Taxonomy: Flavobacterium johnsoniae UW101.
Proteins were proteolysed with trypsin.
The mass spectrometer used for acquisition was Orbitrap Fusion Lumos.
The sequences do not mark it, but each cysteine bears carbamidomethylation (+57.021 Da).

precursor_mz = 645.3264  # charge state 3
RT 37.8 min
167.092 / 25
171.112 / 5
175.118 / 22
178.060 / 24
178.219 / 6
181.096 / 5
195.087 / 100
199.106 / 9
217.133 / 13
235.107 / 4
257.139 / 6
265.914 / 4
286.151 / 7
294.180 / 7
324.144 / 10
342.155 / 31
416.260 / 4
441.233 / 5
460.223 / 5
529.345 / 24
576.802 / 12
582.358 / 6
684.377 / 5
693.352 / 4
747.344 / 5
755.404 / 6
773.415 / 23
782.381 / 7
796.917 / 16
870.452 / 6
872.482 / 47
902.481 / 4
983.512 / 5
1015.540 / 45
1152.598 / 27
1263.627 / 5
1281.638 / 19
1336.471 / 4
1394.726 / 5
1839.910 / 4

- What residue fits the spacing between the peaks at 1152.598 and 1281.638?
  The distance between the peaks is 129.040, which fits the residue mass of glutamate (E), 129.043.

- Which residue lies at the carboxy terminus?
  The residue is arginine (R).

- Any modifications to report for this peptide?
  Yes. What should be reported: methylation on E9.

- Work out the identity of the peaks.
  y1 (175.118), y3 (416.260), y4 (529.345), y6 (773.415), y7 (872.482), y8 (1015.540), y9 (1152.598), y9++ (576.802), y10 (1281.638), y11 (1394.726), y13++ (796.917), y14++ (870.452), b2 (195.087), b3 (342.155), b7 (782.381), b8++ (460.223), y2-NH3 (286.151), y6-H2O (755.404), y10-H2O (1263.627), b3-H2O (324.144), a2 (167.092), internal PT-CO (171.112), internal PT-H2O (181.096), internal PT (199.106), internal PTIE (441.233)

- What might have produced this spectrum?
  1) GHFPTIEHE[Methyl]VEDLIQR [90%]

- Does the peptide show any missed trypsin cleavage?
  Missed cleavages: none.

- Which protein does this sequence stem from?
  HAD-superfamily hydrolase, subfamily IA, variant 3 (Fjoh_2777, A5FG63), residues 57 to 72.